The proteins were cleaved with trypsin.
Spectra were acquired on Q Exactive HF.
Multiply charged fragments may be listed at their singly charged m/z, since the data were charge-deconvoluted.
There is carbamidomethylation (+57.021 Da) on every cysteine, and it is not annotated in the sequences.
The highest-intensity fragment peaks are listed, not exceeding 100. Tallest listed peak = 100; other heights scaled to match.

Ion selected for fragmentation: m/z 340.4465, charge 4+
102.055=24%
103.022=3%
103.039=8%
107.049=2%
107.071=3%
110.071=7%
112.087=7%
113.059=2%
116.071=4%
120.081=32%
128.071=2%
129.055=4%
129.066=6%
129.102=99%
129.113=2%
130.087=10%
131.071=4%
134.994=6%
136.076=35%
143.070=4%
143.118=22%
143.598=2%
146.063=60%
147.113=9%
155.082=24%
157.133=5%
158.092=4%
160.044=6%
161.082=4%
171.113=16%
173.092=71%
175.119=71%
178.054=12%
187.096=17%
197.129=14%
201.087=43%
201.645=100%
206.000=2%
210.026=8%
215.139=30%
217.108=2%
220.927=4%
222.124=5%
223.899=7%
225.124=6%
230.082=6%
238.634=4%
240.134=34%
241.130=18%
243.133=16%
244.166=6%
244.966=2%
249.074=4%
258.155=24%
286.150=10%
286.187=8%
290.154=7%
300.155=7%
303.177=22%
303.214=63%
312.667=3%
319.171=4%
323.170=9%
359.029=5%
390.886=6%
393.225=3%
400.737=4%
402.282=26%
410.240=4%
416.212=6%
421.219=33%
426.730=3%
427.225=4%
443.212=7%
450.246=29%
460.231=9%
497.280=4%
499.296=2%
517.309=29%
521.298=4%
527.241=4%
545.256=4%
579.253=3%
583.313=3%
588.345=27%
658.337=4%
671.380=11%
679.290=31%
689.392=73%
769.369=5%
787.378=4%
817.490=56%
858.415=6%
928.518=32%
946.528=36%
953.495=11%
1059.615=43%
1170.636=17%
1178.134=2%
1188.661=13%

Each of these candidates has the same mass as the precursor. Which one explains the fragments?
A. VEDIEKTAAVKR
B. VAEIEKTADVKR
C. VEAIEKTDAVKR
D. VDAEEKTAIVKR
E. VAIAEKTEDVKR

The answer is VAEIEKTADVKR, option B. In terms of matched b and y ions, the counts are 4 for A, 13 for B, 10 for C, 4 for D and 7 for E.

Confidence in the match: very strong, 99%
Peak identities:
- immonium E, 102.055
- immonium R-NH3, 112.087
- immonium R, 129.113
- a2, 143.118
- y2-NH3^2, 143.598
- internal-TA-H2O, 155.082
- y1-NH3, 158.092
- b2, 171.113
- internal-TA, 173.092
- y1, 175.119
- internal-AE, 201.087
- y3^2, 201.645
- internal-EI-CO, 215.139
- internal-EI-H2O, 225.124
- internal-EI, 243.133
- y2-NH3, 286.187
- b3, 300.155
- y2, 303.214
- y7-NH3^2, 400.737
- y3, 402.282
- internal-KTAD, 416.212
- internal-AEIE, 443.212
- y4-H2O, 499.296
- y4, 517.309
- y5, 588.345
- y6-H2O, 671.380
- y6, 689.392
- y7, 817.490
- y8-H2O, 928.518
- y8, 946.528
- y9, 1059.615
- y10-H2O, 1170.636
- y10, 1188.661